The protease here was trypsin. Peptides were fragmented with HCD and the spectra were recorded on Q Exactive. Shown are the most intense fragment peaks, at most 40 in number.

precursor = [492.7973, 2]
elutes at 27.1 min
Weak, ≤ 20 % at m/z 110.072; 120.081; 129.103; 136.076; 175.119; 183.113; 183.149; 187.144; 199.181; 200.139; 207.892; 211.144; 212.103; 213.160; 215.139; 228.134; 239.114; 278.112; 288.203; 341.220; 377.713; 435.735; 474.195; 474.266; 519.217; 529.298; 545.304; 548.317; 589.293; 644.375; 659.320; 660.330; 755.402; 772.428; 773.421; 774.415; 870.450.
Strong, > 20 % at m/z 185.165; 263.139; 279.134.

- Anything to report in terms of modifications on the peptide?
  The answer is no.

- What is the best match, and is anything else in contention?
  LVQVAGELR 99%

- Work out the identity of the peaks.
  175.12 y1
288.20 y2
474.27 y4
545.30 y5
644.38 y6
772.43 y7
213.16 b2
341.22 b3
755.40 y7-NH3
377.71 y7-H2O 2+
185.17 a2
228.13 VAG internal

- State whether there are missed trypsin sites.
  None.

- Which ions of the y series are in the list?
  y1, y2, y4, y5, y6 and y7.